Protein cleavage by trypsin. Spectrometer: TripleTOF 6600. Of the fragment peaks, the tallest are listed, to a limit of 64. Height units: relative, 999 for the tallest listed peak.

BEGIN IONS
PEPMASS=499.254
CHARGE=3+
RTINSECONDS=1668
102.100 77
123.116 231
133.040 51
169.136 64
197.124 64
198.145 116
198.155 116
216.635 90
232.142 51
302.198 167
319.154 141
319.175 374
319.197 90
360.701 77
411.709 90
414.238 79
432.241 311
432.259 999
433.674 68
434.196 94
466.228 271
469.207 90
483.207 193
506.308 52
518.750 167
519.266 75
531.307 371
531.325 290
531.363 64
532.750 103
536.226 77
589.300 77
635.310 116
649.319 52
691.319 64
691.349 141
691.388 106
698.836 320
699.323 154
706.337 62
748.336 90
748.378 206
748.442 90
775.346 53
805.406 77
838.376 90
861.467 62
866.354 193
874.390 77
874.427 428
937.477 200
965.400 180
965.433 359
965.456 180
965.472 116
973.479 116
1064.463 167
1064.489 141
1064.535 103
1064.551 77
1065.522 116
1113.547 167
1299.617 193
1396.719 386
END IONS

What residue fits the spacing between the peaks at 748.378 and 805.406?
With a residue mass of 57.021, glycine (G) matches the gap of 57.028.

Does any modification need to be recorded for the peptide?
Yes, this peptide has carbamidomethylation on C8.

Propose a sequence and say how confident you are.
* VPWHDIGC[Carbamidomethyl]VLSGR: 99%

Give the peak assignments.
{"169.136": "a2", "216.635": "y4²⁺", "232.142": "y2", "319.175": "y3", "432.259": "y4", "531.325": "y5", "532.750": "b9²⁺", "536.226": "internal PWHD", "589.300": "b10²⁺", "691.349": "y6", "698.836": "y12²⁺", "706.337": "internal PWHDIG", "748.378": "b6", "805.406": "b7", "861.467": "y8", "965.433": "b8", "1064.489": "b9", "1113.547": "y10", "1299.617": "y11"}